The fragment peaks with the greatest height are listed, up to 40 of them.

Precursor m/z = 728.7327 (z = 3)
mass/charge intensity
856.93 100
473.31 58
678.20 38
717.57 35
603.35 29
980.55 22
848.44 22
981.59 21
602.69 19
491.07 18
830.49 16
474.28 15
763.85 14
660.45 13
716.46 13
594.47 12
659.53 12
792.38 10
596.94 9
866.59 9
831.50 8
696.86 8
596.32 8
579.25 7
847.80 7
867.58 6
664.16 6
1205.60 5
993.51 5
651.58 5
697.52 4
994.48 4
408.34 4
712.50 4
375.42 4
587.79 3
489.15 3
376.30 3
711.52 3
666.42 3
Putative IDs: {"[TMT6plex]-IHVSTVNPNYNGGEPK[TMT6plex]": "firm, 99%"}
Calculated monoisotopic mass: 2183.1741 Da
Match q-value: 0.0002
Precursor neutral mass: 2183.176 Da
Labelled peaks: 856.93 (b14 2+); 473.31 (y2); 678.20 (b10 2+); 980.55 (b7); 602.69 (y9 2+); 491.07 (b7 2+); 830.49 (y6); 474.28 (y2 isotope); 763.85 (b12 2+); 716.46 (y5); 659.53 (y4); 792.38 (b13 2+); 866.59 (b6); 831.50 (y6 isotope); 596.32 (b9 2+); 867.58 (b6 isotope); 993.51 (y7); 666.42 (b4)

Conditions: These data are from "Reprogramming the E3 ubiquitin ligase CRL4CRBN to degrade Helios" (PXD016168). The sample was sourced from Homo sapiens. Sample details: run type: fraction series; strain: Jurkat; material: cells; health: T-cell acute lymphoblastic leukemia cell line; time: 4 hours; tmt channels: vehicle (DMSO) x3, ALV1 1 µM, ALV2 1 µM; fraction: 7. Proteolysis was carried out with trypsin. MS2 spectra: CID, acquired on Orbitrap Fusion Lumos. MS2 resolution: low (0.5 m/z tolerance).